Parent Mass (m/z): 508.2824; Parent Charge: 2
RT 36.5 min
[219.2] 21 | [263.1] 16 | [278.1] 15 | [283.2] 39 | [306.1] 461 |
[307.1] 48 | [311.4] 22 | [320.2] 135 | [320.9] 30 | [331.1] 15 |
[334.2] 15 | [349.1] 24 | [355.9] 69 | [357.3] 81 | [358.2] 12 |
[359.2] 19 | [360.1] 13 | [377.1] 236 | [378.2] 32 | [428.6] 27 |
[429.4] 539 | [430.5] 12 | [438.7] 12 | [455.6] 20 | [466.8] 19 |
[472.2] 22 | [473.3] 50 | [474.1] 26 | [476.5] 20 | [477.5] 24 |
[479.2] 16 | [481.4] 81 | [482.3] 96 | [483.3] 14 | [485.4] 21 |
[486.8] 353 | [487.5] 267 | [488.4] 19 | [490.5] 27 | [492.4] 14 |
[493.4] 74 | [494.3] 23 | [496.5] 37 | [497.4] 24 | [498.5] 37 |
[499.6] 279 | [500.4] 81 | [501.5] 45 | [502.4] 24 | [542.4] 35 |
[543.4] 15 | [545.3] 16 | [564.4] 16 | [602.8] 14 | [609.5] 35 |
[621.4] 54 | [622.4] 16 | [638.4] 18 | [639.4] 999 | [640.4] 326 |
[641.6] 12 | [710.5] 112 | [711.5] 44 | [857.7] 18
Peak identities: 357.3 [y3], 485.4 [y4], 542.4 [y5], 639.4 [y6], 320.2 [y6^2+], 710.5 [y7], 355.9 [y7^2+], 429.4 [y8^2+], 306.1 [b2], 377.1 [b3], 621.4 [y6-H2O], 349.1 [a3], 358.2 [y3 isotope], 378.2 [b3 isotope], 543.4 [y5 isotope], 640.4 [y6 isotope], 711.5 [y7 isotope]
Peptide: [Carbamyl]-DFAPGKPLK [0.80]
Observed mass: 1014.550 Da

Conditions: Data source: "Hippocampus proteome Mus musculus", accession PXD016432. The origin of the sample is Mus musculus. Proteins were subjected to digestion with trypsin. The peptide ions were fragmented by CID; the mass spectrometer was Orbitrap Fusion ETD. Fragment m/z values are accurate only to about 0.5.